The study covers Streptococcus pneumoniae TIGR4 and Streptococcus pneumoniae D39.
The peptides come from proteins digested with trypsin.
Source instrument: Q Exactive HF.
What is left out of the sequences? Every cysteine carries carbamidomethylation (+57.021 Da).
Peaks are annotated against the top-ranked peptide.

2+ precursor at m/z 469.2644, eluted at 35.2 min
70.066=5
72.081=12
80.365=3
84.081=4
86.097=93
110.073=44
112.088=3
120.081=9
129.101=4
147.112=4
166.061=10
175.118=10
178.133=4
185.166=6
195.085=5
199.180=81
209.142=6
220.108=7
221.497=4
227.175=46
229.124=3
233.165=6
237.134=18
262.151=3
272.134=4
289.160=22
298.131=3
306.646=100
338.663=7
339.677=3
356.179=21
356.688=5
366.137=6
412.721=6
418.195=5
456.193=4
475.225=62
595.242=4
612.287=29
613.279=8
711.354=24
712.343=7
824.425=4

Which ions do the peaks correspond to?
{"y1 +R": 175.118, "y2 +N": 289.160, "y4 +GE": 475.225, "y5 +H": 612.287, "y5 2+": 306.646, "y6 +V": 711.354, "y6 2+": 356.179, "y7 +I": 824.425, "y7 2+": 412.721, "b2 +II": 227.175, "y2-NH3": 272.134, "y5-NH3 2+": 298.131, "a2": 199.180, "int HG": 195.085, "int VH": 237.134, "immonium V": 72.081, "immonium L/I": 86.097, "immonium H": 110.073, "immonium R-NH3": 112.088}

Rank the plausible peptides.
#1 IIVHGENR (confidence 0.99)

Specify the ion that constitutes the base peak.
The peak at m/z 306.646 belongs to y5 2+, i.e. the last 5 residues (HGENR), charge 2+.

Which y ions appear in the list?
y1, y2, y4, y5, y6 and y7.